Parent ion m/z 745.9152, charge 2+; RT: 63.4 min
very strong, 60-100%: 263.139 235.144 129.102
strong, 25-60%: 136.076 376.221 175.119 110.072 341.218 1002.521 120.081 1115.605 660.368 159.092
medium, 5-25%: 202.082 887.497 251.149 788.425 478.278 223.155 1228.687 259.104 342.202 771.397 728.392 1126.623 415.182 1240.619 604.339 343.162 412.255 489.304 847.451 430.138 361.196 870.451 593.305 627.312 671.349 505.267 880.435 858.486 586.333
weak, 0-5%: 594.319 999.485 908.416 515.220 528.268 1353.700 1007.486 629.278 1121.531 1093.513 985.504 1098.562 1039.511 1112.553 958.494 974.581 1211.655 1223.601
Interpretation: VYLLDVQGNITQK (prob. 99%)
Mass error: +1.2 ppm; Explained intensity: 56%; Bonds covered: 8 of 12; Protein: Vacuolar protein sorting-associated protein 41 homolog (Vps41, Q5KU39); Precursor neutral mass: 1489.816 Da
Fragment annotation:
ion	m/z
y1-H2O+	129.102
imm Y	136.076
a2+	235.144
b2+	263.139
internal LLD	342.202
internal DVQ	343.162
b3+	376.221
b4+	489.304
internal YLLD	505.267
b5+	604.339
y6+	660.368
y7-NH3+	771.397
y7+	788.425
y8+	887.497
b9-NH3+	985.504
b9+	1002.521
b10+	1115.605
y11-NH3+	1211.655
y11+	1228.687

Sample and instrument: Source species: Mus musculus. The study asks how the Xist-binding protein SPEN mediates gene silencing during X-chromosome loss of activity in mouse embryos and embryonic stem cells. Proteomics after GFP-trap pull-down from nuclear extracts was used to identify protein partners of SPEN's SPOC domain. Experimental condition: material: nuclear extract; extract: GFP-trap immunoprecipitate. The protease here was trypsin. Fragmentation: HCD; instrument: Q Exactive HF-X.